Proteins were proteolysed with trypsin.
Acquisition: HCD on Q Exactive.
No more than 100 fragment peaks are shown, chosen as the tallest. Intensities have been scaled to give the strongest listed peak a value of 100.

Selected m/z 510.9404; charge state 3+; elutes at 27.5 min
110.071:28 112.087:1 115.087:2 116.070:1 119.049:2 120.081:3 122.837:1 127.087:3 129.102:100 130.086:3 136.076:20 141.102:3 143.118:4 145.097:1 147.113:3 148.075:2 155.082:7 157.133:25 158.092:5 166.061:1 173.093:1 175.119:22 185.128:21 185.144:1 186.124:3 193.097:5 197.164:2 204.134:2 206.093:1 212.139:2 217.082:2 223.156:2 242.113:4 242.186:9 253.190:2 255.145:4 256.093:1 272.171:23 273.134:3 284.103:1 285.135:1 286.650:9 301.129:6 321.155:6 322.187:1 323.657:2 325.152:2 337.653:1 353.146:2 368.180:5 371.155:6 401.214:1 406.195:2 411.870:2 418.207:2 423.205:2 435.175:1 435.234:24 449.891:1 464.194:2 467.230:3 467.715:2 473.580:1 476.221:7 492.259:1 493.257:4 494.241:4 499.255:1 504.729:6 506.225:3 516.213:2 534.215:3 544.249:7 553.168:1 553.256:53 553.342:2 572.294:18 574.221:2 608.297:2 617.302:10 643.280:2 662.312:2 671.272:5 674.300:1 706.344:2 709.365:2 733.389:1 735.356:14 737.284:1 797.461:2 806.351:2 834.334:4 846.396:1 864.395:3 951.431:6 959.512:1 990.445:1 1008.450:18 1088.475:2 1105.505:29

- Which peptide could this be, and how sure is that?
    LALKPGSEYHYPR: 0.99

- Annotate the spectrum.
  y1 at 175.12 | y2 at 272.17 | y3 at 435.23 | y4 at 572.29 | y4++ at 286.65 | y5 at 735.36 | y5++ at 368.18 | y6 at 864.40 | y7 at 951.43 | y7++ at 476.22 | y8 at 1008.45 | y8++ at 504.73 | y9 at 1105.51 | y9++ at 553.26 | y10++ at 617.30 | y10+++ at 411.87 | y12++ at 709.37 | b2 at 185.13 | b9 at 959.51 | y1-NH3 at 158.09 | y2-NH3 at 255.15 | y3-NH3 at 418.21 | y6-H2O at 846.40 | y8-H2O at 990.45 | y9-NH3 at 1088.48 | y9-H2O++ at 544.25 | y10-H2O++ at 608.30 | a2 at 157.13 | internal PG-CO at 127.09 | internal PG at 155.08 | internal SE at 217.08 | internal PGS at 242.11 | internal LK at 242.19 | internal YH-CO at 273.13 | internal YH at 301.13 | internal PGSE at 371.16 | internal YHY at 464.19 | internal PGSEY at 534.22 | internal PGSEYH at 671.27 | H immonium at 110.07 | R-NH3 immonium at 112.09 | Y immonium at 136.08